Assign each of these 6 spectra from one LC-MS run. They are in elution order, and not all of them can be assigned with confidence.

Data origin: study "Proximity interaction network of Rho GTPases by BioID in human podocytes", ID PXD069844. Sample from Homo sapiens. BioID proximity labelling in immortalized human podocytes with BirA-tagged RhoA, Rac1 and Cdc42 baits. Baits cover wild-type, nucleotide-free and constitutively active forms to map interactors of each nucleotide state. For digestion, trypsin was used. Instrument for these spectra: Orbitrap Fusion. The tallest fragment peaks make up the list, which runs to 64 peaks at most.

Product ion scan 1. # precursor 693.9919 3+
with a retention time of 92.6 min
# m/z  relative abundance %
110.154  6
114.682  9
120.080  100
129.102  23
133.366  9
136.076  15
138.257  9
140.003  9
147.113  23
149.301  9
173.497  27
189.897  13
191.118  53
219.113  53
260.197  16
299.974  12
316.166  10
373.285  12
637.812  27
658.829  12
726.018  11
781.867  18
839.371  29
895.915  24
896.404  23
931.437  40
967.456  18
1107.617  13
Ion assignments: 147.113 (y1 +K) | 260.197 (y2 +I) | 373.285 (y3 +I) | 781.867 (y12²⁺) | 839.371 (y13²⁺ +D) | 895.915 (y14²⁺ +L) | 931.437 (y15²⁺ +A) | 219.113 (b2 +FA) | 129.102 (y1-H2O) | 191.118 (a2) | 120.080 (imm. F)
Shortlist:
* FAALDNEEEDK(+58.01)EEEIIK | 0.35
* another sequence or form | 0.65
Precursor neutral mass: 2078.954 Da

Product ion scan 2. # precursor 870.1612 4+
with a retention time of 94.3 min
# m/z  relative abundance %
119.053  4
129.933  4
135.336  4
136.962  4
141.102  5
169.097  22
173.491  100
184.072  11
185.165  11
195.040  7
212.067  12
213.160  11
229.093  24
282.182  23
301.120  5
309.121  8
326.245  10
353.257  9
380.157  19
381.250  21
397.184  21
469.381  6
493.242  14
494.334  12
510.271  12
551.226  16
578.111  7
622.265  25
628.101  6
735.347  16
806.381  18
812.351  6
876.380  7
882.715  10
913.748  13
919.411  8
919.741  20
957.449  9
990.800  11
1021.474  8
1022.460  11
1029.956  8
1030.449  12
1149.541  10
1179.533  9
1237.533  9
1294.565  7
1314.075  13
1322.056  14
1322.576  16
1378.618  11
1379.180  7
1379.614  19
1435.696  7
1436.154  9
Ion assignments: 551.226 (y4) | 622.265 (y5 +A) | 735.347 (y6 +L) | 806.381 (y7 +A) | 1021.474 (y9 +SQ) | 1149.541 (y11 +GA) | 1378.618 (y13 +ND) | 1029.956 (y18²⁺) | 1322.056 (y24²⁺) | 919.411 (y25³⁺ +I) | 229.093 (b2 +NN) | 397.184 (b4 +PA) | 510.271 (b5 +I) | 212.067 (b2-NH3) | 309.121 (b3-NH3) | 380.157 (b4-NH3) | 493.242 (b5-NH3) | 282.182 (int PAI) | 326.245 (int IVI) | 381.250 (int PAIV) | 494.334 (int PAIVI) | 919.741 (y25³⁺ M+1) | 1030.449 (y18²⁺ M+1)
Shortlist:
* NNPAIVIIGNN(+0.98)GQIHYDHQNDGASQALASC(+58.01)QR | 0.45
* NNPAIVIIGNNGQIHYDHQN(+0.98)DGASQALASC(+58.01)QR | 0.25
* NNPAIVIIGN(+0.98)NGQIHYDHQNDGASQALASC(+58.01)QR | 0.10
* another sequence or form | 0.20
Precursor neutral mass: 3476.616 Da

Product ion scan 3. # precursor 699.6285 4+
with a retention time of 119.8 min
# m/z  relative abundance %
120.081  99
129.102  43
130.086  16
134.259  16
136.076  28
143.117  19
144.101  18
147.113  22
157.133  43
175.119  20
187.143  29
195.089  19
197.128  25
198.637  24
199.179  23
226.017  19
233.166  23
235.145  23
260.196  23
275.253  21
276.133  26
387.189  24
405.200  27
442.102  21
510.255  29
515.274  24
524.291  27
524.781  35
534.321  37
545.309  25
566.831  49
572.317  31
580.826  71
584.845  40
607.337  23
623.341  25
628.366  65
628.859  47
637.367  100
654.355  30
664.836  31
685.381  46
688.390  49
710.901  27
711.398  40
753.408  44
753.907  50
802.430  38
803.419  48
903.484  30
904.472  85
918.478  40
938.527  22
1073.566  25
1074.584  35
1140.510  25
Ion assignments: 147.113 (y1 +K) | 405.200 (y3 +EE) | 688.390 (y6 +GII) | 802.430 (y7 +N) | 903.484 (y8 +T) | 1073.566 (y10 +GL) | 918.478 (y17²⁺) | 524.291 (b10²⁺) | 580.826 (b11²⁺ +I) | 637.367 (b12²⁺ +L) | 710.901 (b13²⁺ +F) | 129.102 (y1-H2O) | 130.086 (y1-NH3) | 387.189 (y3-H2O) | 515.274 (b10-H2O²⁺) | 572.317 (b11-NH3²⁺) | 628.366 (b12-H2O²⁺) | 628.859 (b12-NH3²⁺) | 157.133 (a2) | 276.133 (int FQ) | 120.081 (imm. F) | 711.398 (b13²⁺ M+1)
Shortlist:
* AIK(+58.01)GPHLANSILFQSSGLTNGIIEEK | 0.35
* another sequence or form | 0.65
Precursor neutral mass: 2794.485 Da

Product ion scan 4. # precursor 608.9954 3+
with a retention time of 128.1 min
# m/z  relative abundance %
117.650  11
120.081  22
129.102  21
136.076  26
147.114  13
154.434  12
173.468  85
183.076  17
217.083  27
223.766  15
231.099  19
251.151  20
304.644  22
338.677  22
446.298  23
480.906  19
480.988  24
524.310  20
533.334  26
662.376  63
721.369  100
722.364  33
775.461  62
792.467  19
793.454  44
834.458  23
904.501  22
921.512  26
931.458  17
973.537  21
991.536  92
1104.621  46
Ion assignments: 147.114 (y1 +K) | 446.298 (y4 +SVI) | 533.334 (y5 +S) | 662.376 (y6 +E) | 775.461 (y7 +L) | 904.501 (y8 +E) | 991.536 (y9 +S) | 1104.621 (y10 +I) | 251.151 (b2 +LH) | 304.644 (b5²⁺ +N(+0.98)NQ) | 721.369 (b6 +L) | 834.458 (b7 +I) | 129.102 (y1-H2O) | 973.537 (y9-H2O) | 217.083 (int SE)
Shortlist:
* LHN(+0.98)NQLISELESSVIK | 0.50
* LHNN(+0.98)QLISELESSVIK | 0.40
* LHNNQ(+0.98)LISELESSVIK | 0.05
Protein's organism: Homo sapiens; Precursor neutral mass: 1823.964 Da

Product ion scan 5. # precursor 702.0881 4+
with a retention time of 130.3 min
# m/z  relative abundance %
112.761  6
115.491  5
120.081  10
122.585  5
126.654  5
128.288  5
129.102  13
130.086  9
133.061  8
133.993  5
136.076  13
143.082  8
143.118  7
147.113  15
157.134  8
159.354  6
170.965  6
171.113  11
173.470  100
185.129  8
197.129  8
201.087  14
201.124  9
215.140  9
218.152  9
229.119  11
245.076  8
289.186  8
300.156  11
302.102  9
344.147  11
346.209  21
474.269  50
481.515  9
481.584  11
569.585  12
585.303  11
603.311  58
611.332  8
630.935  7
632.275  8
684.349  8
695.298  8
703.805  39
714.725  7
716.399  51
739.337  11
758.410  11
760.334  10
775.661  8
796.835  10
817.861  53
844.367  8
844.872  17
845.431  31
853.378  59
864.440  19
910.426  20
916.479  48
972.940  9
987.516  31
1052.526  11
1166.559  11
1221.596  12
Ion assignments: 147.113 (y1 +K) | 218.152 (y2 +A) | 289.186 (y3 +A) | 346.209 (y4 +G) | 474.269 (y6 +GA) | 603.311 (y7 +E) | 716.399 (y8 +I) | 845.431 (y9 +E) | 916.479 (y10 +A) | 987.516 (y11 +A) | 703.805 (b12²⁺) | 760.334 (b13²⁺ +L) | 817.861 (b14²⁺ +D) | 853.378 (b15²⁺ +A) | 1166.559 (b21²⁺) | 129.102 (y1-H2O) | 130.086 (y1-NH3) | 201.124 (y2-NH3) | 585.303 (y7-H2O) | 695.298 (b12-NH3²⁺) | 844.367 (b15-H2O²⁺) | 844.872 (b15-NH3²⁺) | 143.082 (int AA) | 157.134 (int AL-CO) | 185.129 (int AL) | 201.087 (int AE) | 229.119 (int DI) | 300.156 (int LDA) | 344.147 (int DDI)
Shortlist:
* NK(+58.01)SEDSTKDDIDLDALAAEIEGAGAAK | 0.40
* NKSEDSTK(+58.01)DDIDLDALAAEIEGAGAAK | 0.30
* another sequence or form | 0.30
Precursor neutral mass: 2804.323 Da

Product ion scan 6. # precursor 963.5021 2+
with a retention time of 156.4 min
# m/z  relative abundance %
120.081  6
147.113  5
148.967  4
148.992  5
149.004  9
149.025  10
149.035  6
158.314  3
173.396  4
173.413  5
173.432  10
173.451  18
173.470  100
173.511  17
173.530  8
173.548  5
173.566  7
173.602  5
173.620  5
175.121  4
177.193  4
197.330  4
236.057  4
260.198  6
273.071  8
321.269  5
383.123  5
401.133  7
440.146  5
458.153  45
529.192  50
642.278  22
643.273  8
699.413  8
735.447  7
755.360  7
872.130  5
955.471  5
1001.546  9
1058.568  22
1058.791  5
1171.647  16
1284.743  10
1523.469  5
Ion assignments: 147.113 (y1 +K) | 260.198 (y2 +L) | 735.447 (y6) | 1001.546 (y8 +HE) | 1058.568 (y9 +G) | 1171.647 (y10 +L) | 1284.743 (y11 +L) | 699.413 (y12²⁺ +L) | 273.071 (b2 +(+27.99)-DE) | 401.133 (b3 +Q) | 458.153 (b4 +G) | 529.192 (b5 +A) | 642.278 (b6 +L) | 755.360 (b7 +L) | 383.123 (b3-H2O) | 440.146 (b4-H2O) | 120.081 (imm. F)
Shortlist:
* (+27.99)-DEQGALLLGHELQSFLK | 0.90
PTMs: formylation on the N-terminus; Protein's organism: Homo sapiens; Precursor neutral mass: 1924.990 Da